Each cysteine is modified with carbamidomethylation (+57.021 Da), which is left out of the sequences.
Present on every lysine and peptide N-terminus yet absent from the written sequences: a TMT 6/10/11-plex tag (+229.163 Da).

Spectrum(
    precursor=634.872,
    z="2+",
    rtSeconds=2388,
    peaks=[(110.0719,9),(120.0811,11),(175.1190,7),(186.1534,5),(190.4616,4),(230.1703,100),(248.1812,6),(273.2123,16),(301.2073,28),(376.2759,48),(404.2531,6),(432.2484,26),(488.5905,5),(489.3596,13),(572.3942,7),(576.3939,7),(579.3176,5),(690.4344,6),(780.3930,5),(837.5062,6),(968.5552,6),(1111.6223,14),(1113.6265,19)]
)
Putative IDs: {"AMFNSLK": "almost certain"}
Modified residues: only the fixed ones; Theoretical neutral mass: 1267.7364 Da; Matched intensity: 79%; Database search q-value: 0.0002; Source protein: ATP synthase subunit d, mitochondrial (atp5pd, Q6PC77); Position in protein: 26-32; Protein's organism: Danio rerio; Measured neutral mass: 1267.729 Da
Assignments:
120.0811	F immonium
230.1703	cleaved tag
273.2123	a1
301.2073	b1
376.2759	y1
404.2531	a2
432.2484	b2
489.3596	y2
576.3939	y3
579.3176	b3
690.4344	y4
780.3930	b5
837.5062	y5
968.5552	y6

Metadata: The material is from Danio rerio. Sample conditions: material: testis; time: 21 days exposure. The peptides come from proteins digested with trypsin. Mass spectrometer: Q Exactive.